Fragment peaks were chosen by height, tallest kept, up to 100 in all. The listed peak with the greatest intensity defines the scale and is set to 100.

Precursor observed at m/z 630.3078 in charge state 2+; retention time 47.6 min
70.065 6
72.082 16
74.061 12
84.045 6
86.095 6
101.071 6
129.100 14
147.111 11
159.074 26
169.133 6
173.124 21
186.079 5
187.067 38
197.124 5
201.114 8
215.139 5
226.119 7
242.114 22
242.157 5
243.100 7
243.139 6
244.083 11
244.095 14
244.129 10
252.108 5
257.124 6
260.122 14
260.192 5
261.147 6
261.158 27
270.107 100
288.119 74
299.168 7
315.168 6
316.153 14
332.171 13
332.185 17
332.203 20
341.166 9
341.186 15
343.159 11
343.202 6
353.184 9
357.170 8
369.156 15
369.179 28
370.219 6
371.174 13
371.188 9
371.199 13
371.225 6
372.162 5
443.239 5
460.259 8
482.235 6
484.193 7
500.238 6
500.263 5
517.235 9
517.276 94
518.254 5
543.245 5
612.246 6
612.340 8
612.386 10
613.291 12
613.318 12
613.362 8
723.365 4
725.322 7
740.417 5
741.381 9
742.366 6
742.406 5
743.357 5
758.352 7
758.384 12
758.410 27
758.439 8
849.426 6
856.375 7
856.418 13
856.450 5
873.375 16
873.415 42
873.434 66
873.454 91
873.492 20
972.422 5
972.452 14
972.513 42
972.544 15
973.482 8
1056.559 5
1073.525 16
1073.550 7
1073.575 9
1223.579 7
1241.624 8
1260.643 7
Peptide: DATVDQLGQANK
Match probability: 99%
Other contenders: none in contention
Formula: C51H86N16O21; Theoretical neutral mass: 1258.6153 Da; Mass error: -11.3 ppm; Explained intensity: 56%; Bond coverage: 9 of 11; Organism: Limosilactobacillus reuteri; Neutral mass: 1258.601 Da; Residues whose order the peaks leave open: D1-A2, Q6-L7
Peak identities: 72.082: imm. V; 74.061: imm. T; 84.045: imm. Q-NH3; 86.095: imm. L/I; 101.071: imm. Q; 129.100: y1-H2O; 147.111: y1; 159.074: a2; 187.067: b2; 243.139: y2-H2O; 244.095: internal-DQ; 244.129: y2-NH3; 257.124: internal-GQA; 260.122: a3; 261.158: y2; 270.107: b3-H2O; 288.119: b3; 299.168: internal-QLG; 315.168: y3-NH3; 316.153: internal-TVD; 332.185: y3; 343.159: internal-VDQ; 357.170: internal-DQL; 369.179: b4-H2O; 371.199: y7-NH3++; 443.239: y4-NH3; 460.259: y4; 484.193: b5-H2O; 500.238: y5-NH3; 517.276: y5; 612.246: b6-H2O; 613.318: y6-NH3; 725.322: b7-H2O; 741.381: y7-NH3; 743.357: b7; 758.410: y7; 856.418: y8-NH3; 873.434: y8; 972.513: y9; 1056.559: y10-NH3; 1073.550: y10

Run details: Conditions of this sample: organism: Lactobacillus reuteri; strain: ATCC 23272; material: cell pellet; time: 60 h growth; medium: MRS broth, anaerobic. Enzymatic digestion was performed using trypsin. Acquired on TripleTOF 5600.